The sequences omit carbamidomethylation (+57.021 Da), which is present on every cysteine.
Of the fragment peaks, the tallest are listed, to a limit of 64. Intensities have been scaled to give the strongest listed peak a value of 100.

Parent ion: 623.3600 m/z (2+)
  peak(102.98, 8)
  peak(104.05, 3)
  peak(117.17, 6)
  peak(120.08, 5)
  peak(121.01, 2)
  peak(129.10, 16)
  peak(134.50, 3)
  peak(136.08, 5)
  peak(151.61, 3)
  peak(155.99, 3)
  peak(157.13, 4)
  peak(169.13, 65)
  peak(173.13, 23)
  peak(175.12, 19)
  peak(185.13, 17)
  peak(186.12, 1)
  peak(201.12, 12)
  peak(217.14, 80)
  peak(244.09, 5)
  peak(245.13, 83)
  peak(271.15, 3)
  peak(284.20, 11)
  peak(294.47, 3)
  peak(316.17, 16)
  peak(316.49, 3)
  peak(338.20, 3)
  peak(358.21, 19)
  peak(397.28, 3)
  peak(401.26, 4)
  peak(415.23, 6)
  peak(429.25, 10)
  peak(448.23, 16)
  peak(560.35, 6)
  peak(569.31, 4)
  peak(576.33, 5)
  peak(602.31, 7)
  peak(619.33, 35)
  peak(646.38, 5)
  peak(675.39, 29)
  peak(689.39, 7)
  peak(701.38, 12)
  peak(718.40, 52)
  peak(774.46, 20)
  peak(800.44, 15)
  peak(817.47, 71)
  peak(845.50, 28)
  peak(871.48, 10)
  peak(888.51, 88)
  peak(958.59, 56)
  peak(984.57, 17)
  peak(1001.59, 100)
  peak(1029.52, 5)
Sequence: LMLAVVK[Carbamyl]CIR
Probability correct: 0.90
Lower-ranked matches: -
Chemical formula: C54H100N16O13S2
Mass error: -3.4 ppm
Share of listed intensity explained: 67%
Bonds covered: 7 of 9
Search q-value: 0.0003
Measured neutral mass: 1244.705 Da
Peaks accounted for: immonium M 104.05; int. LA-CO 157.13; y1 175.12; int. LA 185.13; a2 217.14; b2 245.13; int. LAV 284.20; int. MLA 316.17; b3 358.21; a4 401.26; int. MLAV 415.23; b4 429.25; y3 448.23; y4-NH3 602.31; y4 619.33; y5-NH3 701.38; y5 718.40; y6-NH3 800.44; y6 817.47; y7-NH3 871.48; y7 888.51; y8-NH3 984.57; y8 1001.59

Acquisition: Taxon: Mus musculus. Sample details: genotype: PABPN1 knockdown (shRNA); extract: acetyl-lysine peptide enrichment. For digestion, trypsin was used. The mass spectrometer used for acquisition was Q Exactive.